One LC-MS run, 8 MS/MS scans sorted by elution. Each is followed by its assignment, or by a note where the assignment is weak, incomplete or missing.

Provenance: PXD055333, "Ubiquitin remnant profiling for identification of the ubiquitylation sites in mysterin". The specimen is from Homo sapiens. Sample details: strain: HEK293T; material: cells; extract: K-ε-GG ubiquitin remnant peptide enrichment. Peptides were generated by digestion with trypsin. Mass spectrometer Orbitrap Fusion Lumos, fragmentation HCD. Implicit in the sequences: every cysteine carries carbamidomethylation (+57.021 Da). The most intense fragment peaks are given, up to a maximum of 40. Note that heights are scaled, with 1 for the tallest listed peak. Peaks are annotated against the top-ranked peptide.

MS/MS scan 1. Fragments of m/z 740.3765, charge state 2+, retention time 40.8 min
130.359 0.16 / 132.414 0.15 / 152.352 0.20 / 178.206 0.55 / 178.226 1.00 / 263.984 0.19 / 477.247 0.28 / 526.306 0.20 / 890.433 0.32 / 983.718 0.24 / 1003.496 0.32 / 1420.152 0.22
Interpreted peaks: b3 (477.247), y8 (890.433), y9 (1003.496)
Best candidate: YAK[GG]LTEAAEQNK
Conf.: 0.60

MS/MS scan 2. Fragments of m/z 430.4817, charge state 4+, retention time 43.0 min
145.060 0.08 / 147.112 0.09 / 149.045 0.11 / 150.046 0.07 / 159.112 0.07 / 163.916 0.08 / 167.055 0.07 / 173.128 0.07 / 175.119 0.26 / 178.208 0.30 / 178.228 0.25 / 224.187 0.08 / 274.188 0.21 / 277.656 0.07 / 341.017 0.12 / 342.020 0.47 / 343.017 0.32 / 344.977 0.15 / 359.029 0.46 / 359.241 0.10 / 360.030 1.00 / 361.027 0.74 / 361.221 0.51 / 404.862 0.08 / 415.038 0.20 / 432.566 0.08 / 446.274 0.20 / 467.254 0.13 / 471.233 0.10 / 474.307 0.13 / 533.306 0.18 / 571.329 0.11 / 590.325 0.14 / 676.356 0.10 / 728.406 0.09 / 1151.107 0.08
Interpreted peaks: b2 (145.060), y1 (175.119), y2 (274.188), y3 (361.221), y4 (474.307), y5-NH3 (571.329)
Best candidate: GSSTAKK[GG]EDINLSVR
Conf.: 0.50
Alternatives: GSSTAK[GG]KEDINLSVR (0.40)

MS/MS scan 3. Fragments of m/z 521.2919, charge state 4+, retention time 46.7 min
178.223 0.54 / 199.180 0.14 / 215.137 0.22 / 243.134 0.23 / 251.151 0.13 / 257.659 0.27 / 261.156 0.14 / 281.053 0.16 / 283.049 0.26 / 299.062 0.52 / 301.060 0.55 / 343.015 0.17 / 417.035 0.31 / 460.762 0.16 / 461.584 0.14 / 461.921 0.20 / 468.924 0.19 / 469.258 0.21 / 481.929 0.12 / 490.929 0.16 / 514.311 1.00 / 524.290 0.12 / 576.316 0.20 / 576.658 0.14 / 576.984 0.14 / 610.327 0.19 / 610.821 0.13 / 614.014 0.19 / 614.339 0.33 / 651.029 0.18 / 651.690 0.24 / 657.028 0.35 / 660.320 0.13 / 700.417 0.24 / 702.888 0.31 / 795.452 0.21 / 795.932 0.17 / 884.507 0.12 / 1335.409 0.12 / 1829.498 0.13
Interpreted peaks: a2 (215.137), b2 (243.134), int(LH) (251.151), y3 2+ (257.659), y15 4+ (460.762), b12 3+ (461.584), b12 3+ iso1 (461.921), y11 3+ (468.924), y11 3+ iso1 (469.258), y3 (514.311), y8-H2O 2+ (524.290), y14 3+ (576.316), y15 3+ (614.014), b11-H2O 2+ (614.339), y16 3+ (657.028), y5 (700.417), y11 2+ (702.888), y13 2+ (795.452)
Best candidate: IELHGKPIEVEHSVPK[GG]R
Conf.: 0.90
Bond coverage: 7 of 16; Residues the ladder does not order: G5-K6, P7-H12, S13-V14, P15-R17

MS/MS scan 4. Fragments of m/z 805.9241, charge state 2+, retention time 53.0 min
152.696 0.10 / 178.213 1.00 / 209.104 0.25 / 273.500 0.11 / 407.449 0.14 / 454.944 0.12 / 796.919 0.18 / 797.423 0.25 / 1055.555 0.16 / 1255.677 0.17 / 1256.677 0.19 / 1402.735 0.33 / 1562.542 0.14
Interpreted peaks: b2 (209.104), p-H2O 2+ (796.919), p-NH3 2+ (797.423), y8 (1055.555), y10 (1255.677), y10 iso1 (1256.677), y11 (1402.735)
Best candidate: HAFSLK[GG]QLDNPAR
Conf.: 0.90
Bond coverage: 3 of 12; Residues the ladder does not order: H1-A2, S4-L5, K6-R13

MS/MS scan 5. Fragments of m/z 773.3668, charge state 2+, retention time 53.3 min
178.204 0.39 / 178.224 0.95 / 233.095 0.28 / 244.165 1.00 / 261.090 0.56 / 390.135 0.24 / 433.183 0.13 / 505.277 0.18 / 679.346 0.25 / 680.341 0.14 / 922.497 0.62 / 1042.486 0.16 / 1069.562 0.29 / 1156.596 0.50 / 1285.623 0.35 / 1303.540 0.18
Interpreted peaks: a2 (233.095), y2 (244.165), b2 (261.090), b3 (390.135), int(K[GG]YV) (505.277), y7 (922.497), y8 (1069.562), y9 (1156.596)
Best candidate: MEESFSSK[GG]YVPK
Conf.: 0.90
Bond coverage: 5 of 11; Residues the ladder does not order: M1-E2, S6-V10, P11-K12

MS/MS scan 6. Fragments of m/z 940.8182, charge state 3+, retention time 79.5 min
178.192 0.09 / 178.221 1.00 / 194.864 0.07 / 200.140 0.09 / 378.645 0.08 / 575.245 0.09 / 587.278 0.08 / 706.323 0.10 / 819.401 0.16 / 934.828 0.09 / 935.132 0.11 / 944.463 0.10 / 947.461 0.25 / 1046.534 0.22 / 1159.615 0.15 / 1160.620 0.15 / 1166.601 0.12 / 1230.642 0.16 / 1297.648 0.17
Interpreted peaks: a2 (200.140), b5-H2O (587.278), y6 (706.323), y7 (819.401), p-H2O 3+ (934.828), p-NH3 3+ (935.132), b8-NH3 (944.463), y8 (947.461), y9 (1046.534), y10 (1159.615), y10 iso1 (1160.620), y11 (1230.642)
Best candidate: QVYVDKVEK[GG]MQQALVQLQAACEK
Conf.: 0.50
Alternatives: QVYVDK[GG]VEKMQQALVQLQAACEK (0.40)

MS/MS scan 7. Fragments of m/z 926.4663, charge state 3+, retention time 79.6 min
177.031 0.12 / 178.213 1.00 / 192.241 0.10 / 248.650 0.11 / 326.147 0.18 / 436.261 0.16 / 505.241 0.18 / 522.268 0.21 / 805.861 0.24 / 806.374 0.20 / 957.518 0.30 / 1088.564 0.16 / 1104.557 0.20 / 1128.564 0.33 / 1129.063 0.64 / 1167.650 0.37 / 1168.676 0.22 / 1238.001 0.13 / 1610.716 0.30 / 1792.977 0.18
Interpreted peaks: b4 (326.147), b6-NH3 (505.241), b6 (522.268), y12 2+ (805.861), b11 (957.518), y8 (1104.557), y19 2+ (1128.564), y19 2+ iso1 (1129.063), b13 (1167.650), y12 (1610.716)
Best candidate: GPGNPVPGPLAPLPDYMSEEK[GG]LQEK
Conf.: 0.60

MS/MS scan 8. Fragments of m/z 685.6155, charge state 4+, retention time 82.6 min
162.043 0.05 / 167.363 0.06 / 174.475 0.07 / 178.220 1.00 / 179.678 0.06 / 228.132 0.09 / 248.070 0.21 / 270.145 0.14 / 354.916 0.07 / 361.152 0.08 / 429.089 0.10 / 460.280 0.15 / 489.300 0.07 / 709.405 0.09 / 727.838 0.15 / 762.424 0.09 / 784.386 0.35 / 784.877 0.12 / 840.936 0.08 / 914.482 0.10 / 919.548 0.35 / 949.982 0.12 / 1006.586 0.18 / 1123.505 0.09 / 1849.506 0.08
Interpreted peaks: b2 (248.070), b3 (361.152), y8 2+ (460.280), y6 (709.405), y8 (919.548), y9 (1006.586)
Best candidate: SCLPQIK[GG]LYGPTNFSPIINHVAR
Conf.: 0.60